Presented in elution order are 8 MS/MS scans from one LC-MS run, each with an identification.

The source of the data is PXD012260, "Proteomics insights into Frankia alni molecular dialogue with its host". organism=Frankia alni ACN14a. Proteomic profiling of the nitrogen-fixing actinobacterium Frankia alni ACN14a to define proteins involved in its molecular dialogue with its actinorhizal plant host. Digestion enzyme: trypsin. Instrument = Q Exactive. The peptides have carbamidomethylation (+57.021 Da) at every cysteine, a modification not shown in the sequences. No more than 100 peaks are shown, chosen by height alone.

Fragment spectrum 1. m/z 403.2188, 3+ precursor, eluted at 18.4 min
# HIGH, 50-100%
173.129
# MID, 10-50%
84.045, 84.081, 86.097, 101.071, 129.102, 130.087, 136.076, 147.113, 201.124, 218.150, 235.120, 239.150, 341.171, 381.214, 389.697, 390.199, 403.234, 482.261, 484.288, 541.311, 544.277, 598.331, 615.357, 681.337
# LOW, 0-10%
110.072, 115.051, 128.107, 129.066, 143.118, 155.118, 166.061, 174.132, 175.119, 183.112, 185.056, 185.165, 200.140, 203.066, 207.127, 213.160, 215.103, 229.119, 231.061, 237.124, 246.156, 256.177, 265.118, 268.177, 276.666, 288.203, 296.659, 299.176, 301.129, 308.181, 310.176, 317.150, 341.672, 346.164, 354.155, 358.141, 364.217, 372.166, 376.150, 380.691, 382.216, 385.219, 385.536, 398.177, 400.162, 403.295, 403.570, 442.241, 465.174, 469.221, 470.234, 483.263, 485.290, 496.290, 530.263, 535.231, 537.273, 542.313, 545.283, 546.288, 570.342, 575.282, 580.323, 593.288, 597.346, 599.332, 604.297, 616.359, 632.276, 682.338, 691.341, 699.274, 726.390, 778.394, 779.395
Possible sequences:
  VRLDGGQTYAK (99%)
Elemental formula: C52H86N16O17; Error: -0.9 ppm; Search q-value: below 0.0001; Order taken from the database: V1-R2, L3-D4
Assignments: 147.113 (y(1)), 129.102 (y(1)-H2O), 136.076 (Imm-Y), 218.150 (y(2)), 86.097 (Imm-L/I), 130.087 (y(1)-NH3), 84.045 (Imm-Q-NH3), 84.081 (Imm-K-NH3), 482.261 (y(4)), 381.214 (y(3)), 101.071 (Imm-Q), 598.331 (b(6)), 484.288 (b(4)), 201.124 (y(2)-NH3), 239.150 (b(2)-NH3), 541.311 (b(5)), 256.177 (b(2)), 593.288 (y(5)-NH3), 385.219 (internal RLD), 200.140 (y(2)-H2O), 726.390 (b(7)), 599.332 (b(6) 13C), 580.323 (b(6)-H2O), 483.263 (y(4) 13C), 382.216 (y(3) 13C), 485.290 (b(4) 13C), 442.241 (internal RLDG), 542.313 (b(5) 13C), 296.659 (y(5)-H2O^2)

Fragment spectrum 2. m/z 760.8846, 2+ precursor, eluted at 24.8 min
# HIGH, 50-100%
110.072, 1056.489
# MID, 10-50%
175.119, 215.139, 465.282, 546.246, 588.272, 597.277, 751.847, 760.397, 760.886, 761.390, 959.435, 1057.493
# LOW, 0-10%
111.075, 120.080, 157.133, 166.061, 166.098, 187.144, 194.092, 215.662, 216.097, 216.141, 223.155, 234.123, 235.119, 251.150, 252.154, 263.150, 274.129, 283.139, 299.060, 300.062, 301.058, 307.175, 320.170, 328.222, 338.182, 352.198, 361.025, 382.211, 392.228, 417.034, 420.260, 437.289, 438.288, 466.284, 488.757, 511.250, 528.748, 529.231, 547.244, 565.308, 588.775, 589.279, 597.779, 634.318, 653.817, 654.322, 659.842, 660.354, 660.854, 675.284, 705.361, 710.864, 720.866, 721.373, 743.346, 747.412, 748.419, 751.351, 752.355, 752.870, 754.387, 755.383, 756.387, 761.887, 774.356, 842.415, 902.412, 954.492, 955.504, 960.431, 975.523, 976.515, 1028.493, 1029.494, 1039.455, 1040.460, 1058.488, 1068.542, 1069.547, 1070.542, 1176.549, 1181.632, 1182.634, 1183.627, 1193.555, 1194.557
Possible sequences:
  TLIHPGQVEPCNR (99%)
Elemental formula: C64H105N21O20S; Error: -1.2 ppm; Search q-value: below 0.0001; Order taken from the database: T1-L2, P10-N12
Assignments: 1056.489 (y(9)), 110.072 (Imm-H), 1057.493 (y(9) 13C), 760.886 (prec^2), 761.390 (prec^2 13C), 465.282 (b(4)), 546.246 (y(4)), 588.272 (y(10)-H2O^2), 215.139 (b(2)), 597.277 (y(10)^2), 959.435 (y(8)), 175.119 (y(1)), 437.289 (a(4)), 1193.555 (y(10)), 251.150 (internal IH), 588.775 (y(10)-H2O^2 13C), 235.119 (internal HP), 528.748 (y(9)^2), 223.155 (internal IH-CO), 187.144 (a(2)), 597.779 (y(10)^2 13C), 975.523 (b(9)), 675.284 (y(5)), 1039.455 (y(9)-NH3), 1194.557 (y(10) 13C), 466.284 (b(4) 13C), 960.431 (y(8) 13C), 1058.488 (y(9) 13C2), 283.139 (internal PGQ), 761.887 (prec^2 13C2), 774.356 (y(6)), 902.412 (y(7)), 1040.460 (y(9)-NH3 13C), 653.817 (y(11)^2), 547.244 (y(4) 13C), 328.222 (b(3)), 111.075 (Imm-H 13C), 747.412 (b(7)), 511.250 (internal PGQVE), 589.279 (y(10)-H2O^2 13C2), 438.288 (a(4) 13C), 654.322 (y(11)^2 13C), 216.141 (b(2) 13C), 748.419 (b(7) 13C), 252.154 (internal IH 13C), 382.211 (internal PGQV)
Probably mixed in: VTHLNSLPQGAPER (2+), giving 338.182 (b(3)), 565.308 (b(5)), 754.387 (y(7)), 1068.542 (y(10)), 1181.632 (y(11))

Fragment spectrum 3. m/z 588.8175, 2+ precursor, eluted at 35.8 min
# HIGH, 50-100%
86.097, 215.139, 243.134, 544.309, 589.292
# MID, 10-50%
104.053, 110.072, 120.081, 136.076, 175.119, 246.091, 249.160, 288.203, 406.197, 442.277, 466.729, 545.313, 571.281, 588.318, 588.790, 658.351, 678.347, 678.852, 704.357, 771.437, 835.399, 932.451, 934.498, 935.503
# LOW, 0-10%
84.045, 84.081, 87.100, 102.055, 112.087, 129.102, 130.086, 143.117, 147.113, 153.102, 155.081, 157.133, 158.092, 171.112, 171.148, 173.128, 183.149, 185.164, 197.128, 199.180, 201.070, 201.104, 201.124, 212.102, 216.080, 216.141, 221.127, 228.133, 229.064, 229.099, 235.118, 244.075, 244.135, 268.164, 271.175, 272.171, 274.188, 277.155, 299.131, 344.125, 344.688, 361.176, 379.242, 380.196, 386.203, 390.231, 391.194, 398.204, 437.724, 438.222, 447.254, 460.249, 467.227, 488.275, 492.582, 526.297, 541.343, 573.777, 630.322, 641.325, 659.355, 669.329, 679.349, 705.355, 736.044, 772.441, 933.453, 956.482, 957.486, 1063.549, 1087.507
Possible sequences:
  LEYLNPGGSVK (99%)
Elemental formula: C53H85N13O17; Error: +1.5 ppm; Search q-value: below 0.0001; Order taken from the database: G8-V10
Assignments: 86.097 (Imm-L/I), 544.309 (y(6)), 243.134 (b(2)), 215.139 (a(2)), 136.076 (Imm-Y), 658.351 (y(7)), 934.498 (y(9)), 771.437 (y(8)), 406.197 (b(3)), 935.503 (y(9) 13C), 249.160 (internal YL-CO), 545.313 (y(6) 13C), 129.102 (y(1)-H2O), 102.055 (Imm-E), 659.355 (y(7) 13C), 277.155 (internal YL), 1063.549 (y(10)), 772.441 (y(8) 13C), 147.113 (y(1)), 398.204 (internal PGGSV), 526.297 (y(6)-H2O), 244.135 (b(2) 13C), 447.254 (y(5)), 390.231 (y(4)), 228.133 (internal LN), 216.141 (a(2) 13C), 391.194 (internal YLN), 155.081 (internal PG), 84.045 (Imm-E-H2O), 87.100 (Imm-L/I 13C), 641.325 (y(7)-NH3), 212.102 (internal NP), 84.081 (Imm-K-NH3), 130.086 (y(1)-NH3)

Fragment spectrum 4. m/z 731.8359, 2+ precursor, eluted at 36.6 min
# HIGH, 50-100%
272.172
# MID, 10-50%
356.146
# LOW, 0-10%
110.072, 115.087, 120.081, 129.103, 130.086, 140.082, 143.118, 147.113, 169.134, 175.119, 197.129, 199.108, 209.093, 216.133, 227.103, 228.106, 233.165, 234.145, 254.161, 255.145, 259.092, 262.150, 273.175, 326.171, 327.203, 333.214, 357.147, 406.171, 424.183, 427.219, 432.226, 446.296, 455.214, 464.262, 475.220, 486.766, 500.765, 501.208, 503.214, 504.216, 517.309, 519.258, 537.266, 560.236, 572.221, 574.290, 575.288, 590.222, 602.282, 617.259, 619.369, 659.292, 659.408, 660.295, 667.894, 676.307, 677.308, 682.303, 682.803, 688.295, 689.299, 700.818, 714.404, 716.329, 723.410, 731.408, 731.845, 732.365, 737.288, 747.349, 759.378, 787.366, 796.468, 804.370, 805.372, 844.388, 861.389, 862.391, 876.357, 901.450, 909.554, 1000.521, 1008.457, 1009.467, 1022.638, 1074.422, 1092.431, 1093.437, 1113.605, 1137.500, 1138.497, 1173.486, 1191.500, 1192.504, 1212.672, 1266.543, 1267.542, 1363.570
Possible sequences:
  VPEEFGGAGMTDPR (99%)
Elemental formula: C62H95N17O22S; Error: +1.0 ppm; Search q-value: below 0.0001; Order taken from the database: M10-D12
Assignments: 272.172 (y(2)), 356.146 (internal PEE), 861.389 (y(9)), 227.103 (internal PE), 273.175 (y(2) 13C), 1008.457 (y(10)), 175.119 (y(1)), 169.134 (a(2)), 197.129 (b(2)), 1137.500 (y(11)), 199.108 (internal PE-CO), 455.214 (b(4)), 1191.500 (b(12)), 682.303 (y(13)^2), 1266.543 (y(12)), 503.214 (internal PEEF), 676.307 (y(6)), 804.370 (y(8)), 574.290 (a(5)), 862.391 (y(9) 13C), 326.171 (b(3)), 1009.467 (y(10) 13C), 255.145 (y(2)-NH3), 1138.497 (y(11) 13C), 1267.542 (y(12) 13C), 602.282 (b(5)), 1192.504 (b(12) 13C), 682.803 (y(13)^2 13C), 120.081 (Imm-F), 787.366 (b(8)), 254.161 (y(2)-H2O), 357.147 (internal PEE 13C), 427.219 (a(4)), 747.349 (y(7)), 560.236 (internal PEEFG), 259.092 (internal EE), 1173.486 (b(12)-H2O), 805.372 (y(8) 13C), 716.329 (b(7)), 844.388 (b(9)), 575.288 (a(5) 13C), 504.216 (internal PEEF 13C), 677.308 (y(6) 13C), 209.093 (internal PE-H2O), 617.259 (internal PEEFGG), 228.106 (internal PE 13C)

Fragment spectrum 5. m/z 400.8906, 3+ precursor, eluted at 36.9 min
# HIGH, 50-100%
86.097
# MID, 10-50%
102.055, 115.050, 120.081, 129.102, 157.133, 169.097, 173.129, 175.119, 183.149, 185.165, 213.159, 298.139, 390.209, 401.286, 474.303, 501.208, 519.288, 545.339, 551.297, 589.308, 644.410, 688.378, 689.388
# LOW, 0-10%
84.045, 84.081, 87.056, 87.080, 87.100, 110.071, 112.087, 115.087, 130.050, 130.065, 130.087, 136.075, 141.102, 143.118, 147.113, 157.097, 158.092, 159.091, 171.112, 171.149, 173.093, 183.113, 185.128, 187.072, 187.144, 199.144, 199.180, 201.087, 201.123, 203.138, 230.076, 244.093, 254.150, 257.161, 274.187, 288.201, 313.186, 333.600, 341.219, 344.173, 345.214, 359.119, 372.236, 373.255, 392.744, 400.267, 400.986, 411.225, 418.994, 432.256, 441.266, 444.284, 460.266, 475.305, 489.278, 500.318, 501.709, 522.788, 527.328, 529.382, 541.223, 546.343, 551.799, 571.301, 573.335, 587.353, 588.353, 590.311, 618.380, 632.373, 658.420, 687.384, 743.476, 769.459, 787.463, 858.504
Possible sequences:
  VGGDEVDKLLR (99%)
Elemental formula: C51H89N15O18; Error: -0.9 ppm; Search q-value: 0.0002; Order taken from the database: G3-E5, K8-L9
Assignments: 86.097 (Imm-L/I), 175.119 (y(1)), 102.055 (Imm-E), 551.297 (y(10)^2), 129.102 (a(2)), 644.410 (y(5)), 84.045 (Imm-E-H2O), 551.799 (y(10)^2 13C), 743.476 (y(6)), 112.087 (Imm-R-NH3), 230.076 (internal GGD), 158.092 (y(1)-NH3), 288.201 (y(2)), 84.081 (Imm-K-NH3), 529.382 (y(4)), 522.788 (y(9)^2), 87.100 (Imm-L/I 13C), 359.119 (internal GGDE), 157.097 (b(2))

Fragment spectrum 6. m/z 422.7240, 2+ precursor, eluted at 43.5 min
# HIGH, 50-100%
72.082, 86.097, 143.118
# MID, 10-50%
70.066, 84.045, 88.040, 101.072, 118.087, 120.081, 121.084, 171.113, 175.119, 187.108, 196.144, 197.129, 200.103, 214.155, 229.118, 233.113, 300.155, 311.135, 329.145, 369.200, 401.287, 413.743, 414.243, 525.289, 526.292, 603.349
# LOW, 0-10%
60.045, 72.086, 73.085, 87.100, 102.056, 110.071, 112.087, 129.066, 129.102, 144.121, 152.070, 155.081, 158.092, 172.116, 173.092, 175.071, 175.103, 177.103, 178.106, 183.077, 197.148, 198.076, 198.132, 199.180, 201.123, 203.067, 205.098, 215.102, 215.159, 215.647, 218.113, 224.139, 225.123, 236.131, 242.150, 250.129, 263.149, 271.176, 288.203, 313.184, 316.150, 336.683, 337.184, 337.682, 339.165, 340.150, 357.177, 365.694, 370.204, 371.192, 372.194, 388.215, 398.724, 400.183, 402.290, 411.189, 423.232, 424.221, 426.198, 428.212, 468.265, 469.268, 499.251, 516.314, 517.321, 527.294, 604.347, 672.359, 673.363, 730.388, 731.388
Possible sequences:
  AVEAQLDV (98%)
Elemental formula: C36H61N9O14; Error: -0.4 ppm; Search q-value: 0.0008; Order taken from the database: A1-V2
Assignments: 86.097 (Imm-L/I), 72.082 (Imm-V), 143.118 (a(2)), 118.087 (y(1)), 171.113 (b(2)), 233.113 (y(2)), 300.155 (b(3)), 311.135 (internal EAQ-H2O), 88.040 (Imm-D), 329.145 (internal EAQ), 101.072 (Imm-Q), 84.045 (Imm-E-H2O), 371.192 (b(4)), 87.100 (Imm-L/I 13C), 215.102 (y(2)-H2O), 499.251 (b(5)), 428.212 (internal VEAQ), 357.177 (internal QLD), 172.116 (b(2) 13C), 144.121 (a(2) 13C), 73.085 (Imm-V 13C), 102.056 (Imm-E), 372.194 (b(4) 13C)

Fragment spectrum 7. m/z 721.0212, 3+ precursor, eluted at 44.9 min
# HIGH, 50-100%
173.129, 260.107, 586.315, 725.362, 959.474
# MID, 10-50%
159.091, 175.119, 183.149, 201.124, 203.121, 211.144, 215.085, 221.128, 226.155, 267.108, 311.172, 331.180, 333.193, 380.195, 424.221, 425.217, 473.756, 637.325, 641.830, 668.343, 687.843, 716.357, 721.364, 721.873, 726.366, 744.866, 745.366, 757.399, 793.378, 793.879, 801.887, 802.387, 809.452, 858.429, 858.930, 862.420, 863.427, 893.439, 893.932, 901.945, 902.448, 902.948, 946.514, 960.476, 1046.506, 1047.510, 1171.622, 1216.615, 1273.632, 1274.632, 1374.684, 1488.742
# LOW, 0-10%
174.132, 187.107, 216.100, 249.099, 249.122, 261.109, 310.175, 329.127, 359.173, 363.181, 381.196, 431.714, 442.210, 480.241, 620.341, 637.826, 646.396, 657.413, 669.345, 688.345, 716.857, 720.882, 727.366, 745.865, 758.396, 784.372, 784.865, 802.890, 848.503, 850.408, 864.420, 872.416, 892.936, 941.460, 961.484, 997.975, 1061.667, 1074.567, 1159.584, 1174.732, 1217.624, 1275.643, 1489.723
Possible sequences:
  AGMVSLNGGTGGLSPHGPFGGYK (99%)
Elemental formula: C95H145N27O29S; Error: -0.2 ppm; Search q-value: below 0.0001; Order taken from the database: A1-M3, P18-F19, Y22-K23
Assignments: 173.129 (internal SL-CO), 959.474 (y(9)), 260.107 (b(3)), 725.362 (y(7)), 960.476 (y(9) 13C), 1046.506 (y(10)), 801.887 (y(17)^2), 201.124 (internal SL), 744.866 (y(16)^2), 1273.632 (y(13)), 902.448 (y(19)^2 13C), 745.366 (y(16)^2 13C), 802.387 (y(17)^2 13C), 901.945 (y(19)^2), 862.420 (y(8)), 1047.510 (y(10) 13C), 668.343 (y(6)), 726.366 (y(7) 13C), 331.180 (a(4)), 793.378 (y(17)-NH3^2), 1274.632 (y(13) 13C), 637.325 (y(13)^2), 716.357 (y(15)^2), 893.439 (y(19)-NH3^2), 1216.615 (y(12)), 902.948 (y(19)^2 13C2), 793.879 (y(17)-NH3^2 13C), 858.429 (y(18)^2), 863.427 (y(8) 13C), 424.221 (y(4)), 858.930 (y(18)^2 13C), 687.843 (y(14)^2), 1374.684 (y(14)), 187.107 (internal VS), 716.857 (y(15)^2 13C), 802.890 (y(17)^2 13C2), 174.132 (internal SL-CO 13C), 359.173 (b(4)), 688.345 (y(14)^2 13C), 961.484 (y(9) 13C2), 1159.584 (y(11)), 669.345 (y(6) 13C), 745.865 (y(16)^2 13C2), 637.826 (y(13)^2 13C), 892.936 (y(19)-H2O^2), 261.109 (b(3) 13C), 1217.624 (y(12) 13C), 310.175 (y(2)), 216.100 (internal GGT), 363.181 (y(7)^2), 480.241 (y(9)^2), 431.714 (y(8)^2), 1275.643 (y(13) 13C2), 727.366 (y(7) 13C2)

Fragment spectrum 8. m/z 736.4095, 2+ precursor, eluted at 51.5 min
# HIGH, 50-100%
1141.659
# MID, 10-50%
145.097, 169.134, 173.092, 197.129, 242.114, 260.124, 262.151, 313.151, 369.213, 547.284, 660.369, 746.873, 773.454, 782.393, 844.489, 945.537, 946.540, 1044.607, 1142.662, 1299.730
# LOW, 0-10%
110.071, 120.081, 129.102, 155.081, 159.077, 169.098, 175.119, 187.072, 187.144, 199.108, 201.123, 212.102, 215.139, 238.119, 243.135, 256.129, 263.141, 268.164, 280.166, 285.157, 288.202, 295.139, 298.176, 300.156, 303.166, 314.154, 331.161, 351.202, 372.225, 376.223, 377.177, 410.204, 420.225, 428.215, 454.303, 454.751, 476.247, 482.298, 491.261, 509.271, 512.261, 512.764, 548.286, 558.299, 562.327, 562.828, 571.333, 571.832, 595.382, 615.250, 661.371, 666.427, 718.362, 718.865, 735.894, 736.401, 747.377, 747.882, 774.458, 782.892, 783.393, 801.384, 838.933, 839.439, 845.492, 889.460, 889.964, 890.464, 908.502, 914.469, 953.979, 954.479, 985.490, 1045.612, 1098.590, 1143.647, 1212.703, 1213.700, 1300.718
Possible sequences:
  TASAPVTAILAVDSR (99%)
Elemental formula: C63H110N18O22; Error: +0.2 ppm; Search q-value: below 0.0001; Order taken from the database: T1-A2
Assignments: 1141.659 (y(11)), 945.537 (y(9)), 1142.662 (y(11) 13C), 262.151 (y(2)), 242.114 (b(3)-H2O), 173.092 (b(2)), 660.369 (y(6)), 313.151 (b(4)-H2O), 145.097 (a(2)), 773.454 (y(7)), 169.134 (internal PV-CO), 844.489 (y(8)), 260.124 (b(3)), 547.284 (y(5)), 946.540 (y(9) 13C), 197.129 (internal PV), 1044.607 (y(10)), 1299.730 (y(13)), 369.213 (internal APVT), 298.176 (internal PVT), 571.333 (y(11)^2), 175.119 (y(1)), 482.298 (internal PVTAI), 845.492 (y(8) 13C), 774.458 (y(7) 13C), 661.371 (y(6) 13C), 280.166 (internal PVT-H2O), 377.177 (y(3)), 476.247 (y(4)), 159.077 (internal AS), 1212.703 (y(12)), 1045.612 (y(10) 13C), 562.327 (y(11)-H2O^2), 571.832 (y(11)^2 13C), 595.382 (internal PVTAIL), 331.161 (b(4)), 256.129 (internal SAP), 548.286 (y(5) 13C), 169.098 (internal AP), 509.271 (b(6)-H2O), 1213.700 (y(12) 13C), 303.166 (a(4)), 238.119 (internal SAP-H2O), 314.154 (b(4)-H2O 13C), 410.204 (b(5)-H2O), 562.828 (y(11)-H2O^2 13C), 155.081 (b(2)-H2O), 428.215 (b(5)), 268.164 (internal APV), 201.123 (internal VT)